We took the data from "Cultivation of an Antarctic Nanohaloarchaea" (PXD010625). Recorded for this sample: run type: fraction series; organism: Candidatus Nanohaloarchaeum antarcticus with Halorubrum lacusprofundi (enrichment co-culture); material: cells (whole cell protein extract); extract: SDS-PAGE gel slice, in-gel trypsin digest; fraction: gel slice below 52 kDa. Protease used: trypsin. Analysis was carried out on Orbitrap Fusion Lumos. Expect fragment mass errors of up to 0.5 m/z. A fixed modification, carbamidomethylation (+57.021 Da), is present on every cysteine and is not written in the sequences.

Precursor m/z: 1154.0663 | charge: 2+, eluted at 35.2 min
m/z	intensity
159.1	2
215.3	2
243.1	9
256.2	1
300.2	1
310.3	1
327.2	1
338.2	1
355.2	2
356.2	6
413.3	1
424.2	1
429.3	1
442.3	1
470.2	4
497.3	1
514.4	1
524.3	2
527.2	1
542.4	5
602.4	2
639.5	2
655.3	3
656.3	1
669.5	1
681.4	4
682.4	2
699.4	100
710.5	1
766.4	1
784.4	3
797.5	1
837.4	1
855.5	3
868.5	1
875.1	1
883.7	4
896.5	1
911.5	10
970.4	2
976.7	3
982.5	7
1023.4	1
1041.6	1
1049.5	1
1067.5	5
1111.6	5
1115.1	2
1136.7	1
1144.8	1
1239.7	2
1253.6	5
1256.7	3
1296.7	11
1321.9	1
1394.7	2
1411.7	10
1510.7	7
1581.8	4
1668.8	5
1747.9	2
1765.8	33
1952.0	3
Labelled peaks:
602.4: y6
699.4: y7 +P
911.5: y9 +PD
982.5: y10 +A
1111.6: y11 +E
1239.7: y12 +Q
1296.7: y13 +G
1411.7: y14 +D
1510.7: y15 +V
1581.8: y16 +A
1668.8: y17 +S
1765.8: y18 +P
883.7: y18^2
1952.0: y19 +W
976.7: y19^2
243.1: b2 +EL
356.2: b3 +I
542.4: b4 +W
896.5: b8
681.4: y7-H2O
1747.9: y18-H2O
338.2: b3-H2O
524.3: b4-H2O
159.1: W immonium
Proposed sequence: ELIWPSAVDGQEAPDPPSSGVR
Chance of being right: 0.99
Runners-up: -
Modifications: none; Elemental formula: C101H155N27O35; Calculated monoisotopic mass: 2306.1179 Da; Precursor error: +0.1 ppm; Observed mass: 2306.118 Da